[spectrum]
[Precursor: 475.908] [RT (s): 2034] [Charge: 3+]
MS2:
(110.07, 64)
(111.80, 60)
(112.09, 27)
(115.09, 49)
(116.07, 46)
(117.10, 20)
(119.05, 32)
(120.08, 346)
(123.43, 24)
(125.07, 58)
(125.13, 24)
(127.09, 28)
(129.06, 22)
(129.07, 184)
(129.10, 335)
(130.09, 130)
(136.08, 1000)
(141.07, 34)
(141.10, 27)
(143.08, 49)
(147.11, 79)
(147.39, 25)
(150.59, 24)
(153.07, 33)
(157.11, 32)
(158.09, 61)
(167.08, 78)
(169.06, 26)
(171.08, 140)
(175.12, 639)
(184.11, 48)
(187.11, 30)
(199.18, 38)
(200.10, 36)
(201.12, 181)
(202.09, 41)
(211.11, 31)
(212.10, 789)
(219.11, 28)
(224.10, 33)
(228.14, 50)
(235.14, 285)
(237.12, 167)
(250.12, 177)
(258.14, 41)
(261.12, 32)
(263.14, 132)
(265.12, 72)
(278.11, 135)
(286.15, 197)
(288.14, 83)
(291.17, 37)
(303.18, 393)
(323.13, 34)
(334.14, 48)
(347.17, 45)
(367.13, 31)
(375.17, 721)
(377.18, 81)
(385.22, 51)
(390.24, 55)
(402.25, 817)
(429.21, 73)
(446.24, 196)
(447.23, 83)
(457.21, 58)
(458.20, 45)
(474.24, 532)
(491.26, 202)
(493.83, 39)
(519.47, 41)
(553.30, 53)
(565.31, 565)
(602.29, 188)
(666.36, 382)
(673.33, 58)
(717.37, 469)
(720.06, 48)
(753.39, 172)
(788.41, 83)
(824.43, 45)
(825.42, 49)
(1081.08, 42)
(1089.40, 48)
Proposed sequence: PNYVQASTYVQR (99%)
Modified residues: none
Matched intensity: 67%
Backbone bonds with an ion: 10 of 11
Protein: Lysyl oxidase homolog 1 (LOXL1, Q08397)
Organism: Homo sapiens
Neutral mass: 1424.702 Da
Peaks accounted for: 136.08 imm(Y), 402.25 y3, 212.10 b2, 375.17 b3, 175.12 y1, 565.31 y4, 474.24 b4, 303.18 y2, 666.36 y5, 235.14 int. YV-CO, 286.15 y2-NH3, 446.24 a4, 602.29 b5, 250.12 int. NY-CO, 753.39 y6, 237.12 int. TY-CO, 278.11 int. NY, 263.14 int. YV, 377.18 int. NYV, 265.12 int. TY, 158.09 y1-NH3, 457.21 b4-NH3, 673.33 b6, 385.22 y3-NH3, 228.14 int. VQ, 184.11 a2, 824.43 y7, 347.17 a3, 200.10 int. QA, 157.11 y1-H2O, 112.09 imm(R-NH3)

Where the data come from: The origin of the sample is Homo sapiens. Peptide fragmentation: HCD.